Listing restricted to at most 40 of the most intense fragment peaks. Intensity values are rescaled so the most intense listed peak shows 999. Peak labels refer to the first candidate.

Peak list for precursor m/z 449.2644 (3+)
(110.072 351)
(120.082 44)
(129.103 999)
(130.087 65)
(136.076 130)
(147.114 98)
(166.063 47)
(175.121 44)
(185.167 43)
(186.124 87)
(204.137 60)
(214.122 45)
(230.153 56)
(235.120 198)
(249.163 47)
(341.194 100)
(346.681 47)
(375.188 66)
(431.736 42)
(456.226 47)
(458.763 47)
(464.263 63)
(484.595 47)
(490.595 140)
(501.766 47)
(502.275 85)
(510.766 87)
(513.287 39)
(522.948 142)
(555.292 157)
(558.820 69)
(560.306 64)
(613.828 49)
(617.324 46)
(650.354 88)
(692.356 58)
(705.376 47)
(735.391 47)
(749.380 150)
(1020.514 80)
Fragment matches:
147.114 y1
458.763 y9²⁺
502.275 y10²⁺
558.820 y11²⁺
230.153 b2
129.103 y1-H2O
130.087 y1-NH3
Match: TKLSDAGAKVEVK
Estimated confidence: probable
Not ruled out: none in contention
Modified residues: none
Elemental formula: C58H104N16O20
Share of listed intensity explained: 34%
Bonds covered: 4 of 12
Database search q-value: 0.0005
Species: Acididesulfobacillus acetoxydans
Neutral mass: 1344.771 Da
Order not fixed by the main ion series: T1-K2, D5-V12
Likely also present: TKPHVNVGTIGHVDHGK (4+, m/z 449.75): y2 204.137, y3 341.194, y4 456.226, b4 464.263, y5 555.292, y6 692.356

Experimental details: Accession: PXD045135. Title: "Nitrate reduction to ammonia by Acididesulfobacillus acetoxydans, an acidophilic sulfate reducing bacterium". Sample from Acididesulfobacillus acetoxydans. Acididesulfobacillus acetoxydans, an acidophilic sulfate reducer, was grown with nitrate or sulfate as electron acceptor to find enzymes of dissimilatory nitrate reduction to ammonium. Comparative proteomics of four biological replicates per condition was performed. Digested with trypsin. The mass spectrometer used was Orbitrap Exploris 480, with HCD as the fragmentation method.